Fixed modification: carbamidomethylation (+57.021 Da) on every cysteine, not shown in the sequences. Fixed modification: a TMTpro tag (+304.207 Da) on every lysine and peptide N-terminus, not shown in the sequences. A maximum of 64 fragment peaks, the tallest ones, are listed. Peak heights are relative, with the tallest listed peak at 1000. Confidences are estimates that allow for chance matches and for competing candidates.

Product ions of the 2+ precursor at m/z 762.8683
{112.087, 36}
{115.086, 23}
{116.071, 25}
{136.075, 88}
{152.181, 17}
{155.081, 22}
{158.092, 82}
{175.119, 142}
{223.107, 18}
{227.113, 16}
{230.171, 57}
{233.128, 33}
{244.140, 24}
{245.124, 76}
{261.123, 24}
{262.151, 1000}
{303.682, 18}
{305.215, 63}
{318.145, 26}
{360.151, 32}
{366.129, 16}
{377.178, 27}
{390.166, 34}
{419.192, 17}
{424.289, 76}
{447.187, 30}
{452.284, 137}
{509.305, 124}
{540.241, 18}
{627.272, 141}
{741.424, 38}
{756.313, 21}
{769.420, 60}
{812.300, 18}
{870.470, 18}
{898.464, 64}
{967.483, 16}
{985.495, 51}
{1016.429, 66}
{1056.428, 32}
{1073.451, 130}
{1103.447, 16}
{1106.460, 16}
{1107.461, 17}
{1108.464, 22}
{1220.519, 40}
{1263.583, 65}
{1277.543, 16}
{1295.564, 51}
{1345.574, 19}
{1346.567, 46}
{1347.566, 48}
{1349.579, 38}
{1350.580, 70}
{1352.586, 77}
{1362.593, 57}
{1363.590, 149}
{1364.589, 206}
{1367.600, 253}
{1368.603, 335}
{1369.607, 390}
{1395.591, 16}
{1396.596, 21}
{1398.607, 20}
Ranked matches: {"FGPYESYDSR": "near certain, 99%"}
Formula: C63[13C]7H98N14[15N]2O22 | Calculated mass: 1523.7217 Da | Mass error: +0.2 ppm | Intensity explained: 57% | Protein's organism: Homo sapiens
Identified fragments:
ion	m/z
imm(R-NH3)	112.087
imm(Y)	136.075
internal GP	155.081
y1-NH3	158.092
y1	175.119
internal PY-CO	233.128
y2-H2O	244.140
y2-NH3	245.124
internal PY	261.123
y2	262.151
tag ion	305.215
internal GPY	318.145
y3-NH3	360.151
internal SYD	366.129
y3	377.178
internal PYE	390.166
a1	424.289
internal GPYE	447.187
b1	452.284
b2	509.305
y4	540.241
y5	627.272
a4	741.424
y6	756.313
b4	769.420
a5	870.470
b5	898.464
b6-H2O	967.483
b6	985.495
y8	1016.429
y9-NH3	1056.428
y9	1073.451
b8	1263.583

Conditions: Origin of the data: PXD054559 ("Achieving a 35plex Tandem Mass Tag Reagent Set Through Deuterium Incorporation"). Organism: Homo sapiens. The sample: material: cells. Proteins were subjected to digestion with trypsin. MS/MS fragmentation: HCD.